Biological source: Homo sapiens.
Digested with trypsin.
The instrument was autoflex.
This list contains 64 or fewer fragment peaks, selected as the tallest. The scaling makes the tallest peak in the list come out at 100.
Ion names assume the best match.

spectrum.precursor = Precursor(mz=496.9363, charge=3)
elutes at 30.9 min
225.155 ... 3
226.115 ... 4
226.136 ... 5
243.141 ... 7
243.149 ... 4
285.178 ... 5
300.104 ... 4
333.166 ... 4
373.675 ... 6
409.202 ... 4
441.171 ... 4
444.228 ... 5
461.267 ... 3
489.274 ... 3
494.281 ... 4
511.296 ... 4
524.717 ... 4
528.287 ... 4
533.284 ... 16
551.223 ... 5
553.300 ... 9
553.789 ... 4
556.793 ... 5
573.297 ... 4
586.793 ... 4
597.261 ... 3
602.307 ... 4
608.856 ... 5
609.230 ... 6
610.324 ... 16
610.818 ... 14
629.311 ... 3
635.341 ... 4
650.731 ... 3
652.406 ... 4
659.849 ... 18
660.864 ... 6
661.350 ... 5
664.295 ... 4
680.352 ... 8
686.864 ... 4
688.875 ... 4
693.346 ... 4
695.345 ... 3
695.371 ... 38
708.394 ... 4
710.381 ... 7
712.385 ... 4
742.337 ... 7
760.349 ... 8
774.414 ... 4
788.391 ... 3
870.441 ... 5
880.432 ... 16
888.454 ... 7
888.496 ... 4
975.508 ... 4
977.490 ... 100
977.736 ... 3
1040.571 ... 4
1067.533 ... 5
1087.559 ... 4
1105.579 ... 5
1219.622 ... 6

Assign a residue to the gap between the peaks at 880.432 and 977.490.
Spacing 97.058 -> proline (P), residue mass 97.053.

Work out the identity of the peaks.
533.284 [y5], 680.352 [y6], 880.432 [y8], 977.490 [y9], 1105.579 [y10], 553.300 [y10 2+], 1219.622 [y11], 610.324 [y11 2+], 659.849 [y12 2+], 695.371 [y13 2+], 1087.559 [y10-H2O], 686.864 [y13-NH3 2+]

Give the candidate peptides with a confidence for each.
VAVNKPAEFTVDAK, probability 99%

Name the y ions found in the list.
y5, y6, y8, y9, y10, y11, y12 and y13.

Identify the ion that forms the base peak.
mz=977.490; ion=y9; description=the last 9 residues (PAEFTVDAK), charge 1+